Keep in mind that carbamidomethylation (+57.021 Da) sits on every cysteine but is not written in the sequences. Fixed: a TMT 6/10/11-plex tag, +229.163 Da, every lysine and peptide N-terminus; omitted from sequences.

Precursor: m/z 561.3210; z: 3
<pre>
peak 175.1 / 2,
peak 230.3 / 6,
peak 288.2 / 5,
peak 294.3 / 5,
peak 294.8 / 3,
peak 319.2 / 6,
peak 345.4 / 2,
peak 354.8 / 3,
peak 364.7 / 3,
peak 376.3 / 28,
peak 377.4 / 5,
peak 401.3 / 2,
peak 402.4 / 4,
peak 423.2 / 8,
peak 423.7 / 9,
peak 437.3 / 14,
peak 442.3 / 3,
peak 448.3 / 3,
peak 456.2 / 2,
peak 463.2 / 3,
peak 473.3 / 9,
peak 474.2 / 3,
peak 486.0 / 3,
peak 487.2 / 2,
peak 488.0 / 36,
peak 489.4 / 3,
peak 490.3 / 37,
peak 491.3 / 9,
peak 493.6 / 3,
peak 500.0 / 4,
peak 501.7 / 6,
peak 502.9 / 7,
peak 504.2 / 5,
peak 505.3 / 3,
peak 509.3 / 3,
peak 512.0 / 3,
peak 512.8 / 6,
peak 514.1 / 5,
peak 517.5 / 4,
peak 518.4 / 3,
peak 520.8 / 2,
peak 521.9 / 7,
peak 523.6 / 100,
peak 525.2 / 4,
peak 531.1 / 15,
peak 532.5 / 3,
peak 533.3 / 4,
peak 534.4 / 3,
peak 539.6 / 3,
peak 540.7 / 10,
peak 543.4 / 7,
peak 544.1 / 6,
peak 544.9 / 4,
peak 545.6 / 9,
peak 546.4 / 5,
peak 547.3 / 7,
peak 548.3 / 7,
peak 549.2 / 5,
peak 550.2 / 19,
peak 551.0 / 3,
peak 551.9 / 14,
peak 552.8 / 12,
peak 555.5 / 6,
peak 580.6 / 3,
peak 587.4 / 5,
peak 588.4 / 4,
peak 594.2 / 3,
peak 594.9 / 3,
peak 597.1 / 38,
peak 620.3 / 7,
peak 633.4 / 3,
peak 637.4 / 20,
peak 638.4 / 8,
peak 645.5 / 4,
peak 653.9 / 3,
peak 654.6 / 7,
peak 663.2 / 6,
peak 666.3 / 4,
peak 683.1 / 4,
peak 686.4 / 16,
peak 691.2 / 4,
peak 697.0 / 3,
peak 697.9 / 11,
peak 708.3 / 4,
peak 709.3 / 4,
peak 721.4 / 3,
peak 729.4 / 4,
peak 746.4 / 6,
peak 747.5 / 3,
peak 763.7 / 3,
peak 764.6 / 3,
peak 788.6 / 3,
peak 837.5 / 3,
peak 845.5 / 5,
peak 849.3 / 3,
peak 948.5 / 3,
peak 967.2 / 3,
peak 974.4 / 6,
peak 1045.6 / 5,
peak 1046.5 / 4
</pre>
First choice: TQSSLVEAFNK [0.99]
Mods: only the fixed ones
Molecular formula: C69[13C]8H126N16[15N]2O23
Calculated mass: 1680.9452 Da
Explained intensity: 44%
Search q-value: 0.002
Protein: Zinc finger protein 687 (Znf687, Q9D2D7)
Location: 493-503
Taxon: Mus musculus
Measured neutral mass: 1680.941 Da
Residues whose order the peaks leave open: T1-S4
Peaks accounted for: 376.3 y1; 490.3 y2; 637.4 y3; 837.5 y5; 633.4 b4; 746.4 b5; 845.5 b6; 423.7 b6 2+; 488.0 b7 2+; 1045.6 b8; 523.6 b8 2+; 597.1 b9 2+; 473.3 y2-NH3; 377.4 y1 13C; 474.2 y2-NH3 13C; 491.3 y2 13C; 638.4 y3 13C; 747.5 b5 13C; 1046.5 b8 13C

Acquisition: Species: Mus musculus. Conditions of this sample: strain: embryonic stem cells; material: cells; extract: CAPTURE2.0 biotin pull-down (biotinylated dCas9 with MIR-targeting sgRNAs). Digestion: trypsin. Note that the data were acquired on Orbitrap Eclipse with CID fragmentation. Low-resolution MS/MS; allow 0.5 m/z on fragment masses.